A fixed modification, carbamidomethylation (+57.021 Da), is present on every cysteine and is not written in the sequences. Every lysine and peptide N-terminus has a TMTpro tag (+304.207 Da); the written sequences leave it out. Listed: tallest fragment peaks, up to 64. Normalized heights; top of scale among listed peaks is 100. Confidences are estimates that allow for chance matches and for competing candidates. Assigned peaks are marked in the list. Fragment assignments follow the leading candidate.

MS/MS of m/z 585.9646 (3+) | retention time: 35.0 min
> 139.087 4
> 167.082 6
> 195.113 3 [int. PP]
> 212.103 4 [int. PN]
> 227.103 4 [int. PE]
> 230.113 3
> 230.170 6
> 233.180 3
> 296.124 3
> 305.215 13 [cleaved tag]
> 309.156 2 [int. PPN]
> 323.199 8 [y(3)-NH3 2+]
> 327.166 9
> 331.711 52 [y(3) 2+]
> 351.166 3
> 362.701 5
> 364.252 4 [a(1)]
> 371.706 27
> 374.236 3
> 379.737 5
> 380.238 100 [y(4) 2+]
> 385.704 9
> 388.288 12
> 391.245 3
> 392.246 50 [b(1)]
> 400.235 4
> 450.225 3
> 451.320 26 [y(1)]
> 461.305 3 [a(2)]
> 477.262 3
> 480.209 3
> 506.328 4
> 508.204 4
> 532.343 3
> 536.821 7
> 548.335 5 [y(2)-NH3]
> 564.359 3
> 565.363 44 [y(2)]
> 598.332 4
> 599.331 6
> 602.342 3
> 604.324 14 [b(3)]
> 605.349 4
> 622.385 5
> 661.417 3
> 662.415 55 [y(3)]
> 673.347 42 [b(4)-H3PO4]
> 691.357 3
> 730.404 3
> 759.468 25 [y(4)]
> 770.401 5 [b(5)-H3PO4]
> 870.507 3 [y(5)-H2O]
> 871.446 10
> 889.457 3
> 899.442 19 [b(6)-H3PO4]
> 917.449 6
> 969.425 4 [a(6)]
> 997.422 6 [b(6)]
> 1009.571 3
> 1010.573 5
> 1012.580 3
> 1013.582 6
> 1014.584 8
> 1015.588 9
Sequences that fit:
1. SPDS(ph)PEPPNK (near certain)
Mods: phosphorylation on S4
Chemical formula: C61[13C]14H121N14[15N]4O27P
Mass error: -1.0 ppm
Backbone bonds with an ion: 6 of 9
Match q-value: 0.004
Taxon: Homo sapiens
Neutral mass: 1754.872 Da

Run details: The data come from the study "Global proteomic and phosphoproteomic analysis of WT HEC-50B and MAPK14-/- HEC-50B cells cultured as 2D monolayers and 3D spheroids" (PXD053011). The sample was obtained from Homo sapiens. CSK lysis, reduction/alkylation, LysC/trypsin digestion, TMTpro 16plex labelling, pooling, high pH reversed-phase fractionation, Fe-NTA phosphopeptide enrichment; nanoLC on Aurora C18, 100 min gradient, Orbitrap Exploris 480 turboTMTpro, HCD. Experimental condition: strain: HEC-50B; material: cells; time: 12 days culture; extract: phosphopeptides (Fe-NTA enrichment); mixed conditions: wild type and MAPK14 knockout, 2D monolayer and 3D spheroid; fraction: 2. Cleaved with trypsin. Instrument: Orbitrap Exploris 480; fragmentation: HCD.